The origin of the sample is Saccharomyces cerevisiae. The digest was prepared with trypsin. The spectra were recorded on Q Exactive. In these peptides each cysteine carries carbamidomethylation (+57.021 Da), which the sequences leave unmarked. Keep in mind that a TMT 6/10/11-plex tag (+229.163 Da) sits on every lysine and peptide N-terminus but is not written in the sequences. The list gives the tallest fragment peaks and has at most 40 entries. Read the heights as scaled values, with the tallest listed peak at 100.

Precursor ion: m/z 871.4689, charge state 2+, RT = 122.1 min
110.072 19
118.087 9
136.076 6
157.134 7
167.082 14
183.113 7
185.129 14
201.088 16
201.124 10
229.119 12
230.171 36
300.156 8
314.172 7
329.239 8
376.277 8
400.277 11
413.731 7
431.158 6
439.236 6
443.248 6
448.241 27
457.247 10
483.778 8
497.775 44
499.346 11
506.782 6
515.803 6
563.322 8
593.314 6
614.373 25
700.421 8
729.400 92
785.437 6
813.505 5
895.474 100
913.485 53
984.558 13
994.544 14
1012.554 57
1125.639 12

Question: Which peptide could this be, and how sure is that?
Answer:
1) VAVDDPSVLAEVEAV - confident

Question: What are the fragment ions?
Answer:
895.474 → b7-H2O
729.400 → b5
1012.554 → b8
913.485 → b7
230.171 → tag ion
614.373 → b4
201.088 → internal AE
994.544 → b8-H2O
185.129 → internal LA
984.558 → a8
229.119 → internal EV
1125.639 → b9
499.346 → b3
400.277 → b2
201.124 → internal EV-CO
118.087 → y1
329.239 → b1
300.156 → y3-H2O
314.172 → internal LAE
157.134 → internal LA-CO

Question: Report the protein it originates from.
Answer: High-affinity hexose transporter HXT6 (HXT6, P39003), residues 282 to 296; the same sequence is also encoded elsewhere (other genes: 1).

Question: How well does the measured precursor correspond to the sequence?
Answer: Expected m/z 871.4747; deviation -6.6 ppm.